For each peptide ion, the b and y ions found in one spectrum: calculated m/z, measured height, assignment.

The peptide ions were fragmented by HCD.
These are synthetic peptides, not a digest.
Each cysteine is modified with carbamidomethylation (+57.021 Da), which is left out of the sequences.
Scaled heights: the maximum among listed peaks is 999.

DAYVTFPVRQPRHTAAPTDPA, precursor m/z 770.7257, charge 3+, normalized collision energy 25
• 187.071,20 b(2)+
• 187.108,659 y(2)+
• 302.135,90 y(3)+
• 350.135,80 b(3)+
• 449.203,20 b(4)+
• 500.235,60 y(5)+
• 550.251,20 b(5)+
• 709.368,50 y(13)++
• 743.357,20 y(8)+
• 807.429,50 y(15)++
• 870.452,70 b(15)++
• 880.963,50 y(16)++
• 905.971,230 b(16)++
• 931.487,130 y(17)++
• 981.021,80 y(18)++
• 1005.021,130 b(18)++
• 1062.535,999 b(19)++

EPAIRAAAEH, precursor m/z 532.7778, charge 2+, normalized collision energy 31
• 156.077,999 y(1)+
• 285.119,79 y(2)+
• 327.670,22 y(6)++
• 356.156,67 y(3)+
• 419.730,45 y(8)++
• 468.257,640 y(9)++
• 498.231,34 y(5)+
• 654.332,56 y(6)+
• 780.436,135 b(8)+
• 838.453,56 y(8)+
• 909.479,438 b(9)+
• 935.506,45 y(9)+

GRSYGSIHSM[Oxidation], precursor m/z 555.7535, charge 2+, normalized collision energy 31
• 166.053,150 y(1)+
• 214.130,50 b(2)+
• 253.085,639 y(2)+
• 390.144,310 y(3)+
• 429.714,919 b(8)++
• 464.225,130 b(4)+
• 473.230,739 b(9)++
• 503.228,40 y(4)+
• 590.260,30 y(5)+
• 608.279,140 b(6)+
• 647.282,50 y(6)+
• 721.363,999 b(7)+
• 810.345,40 y(7)+
• 858.422,519 b(8)+
• 897.377,60 y(8)+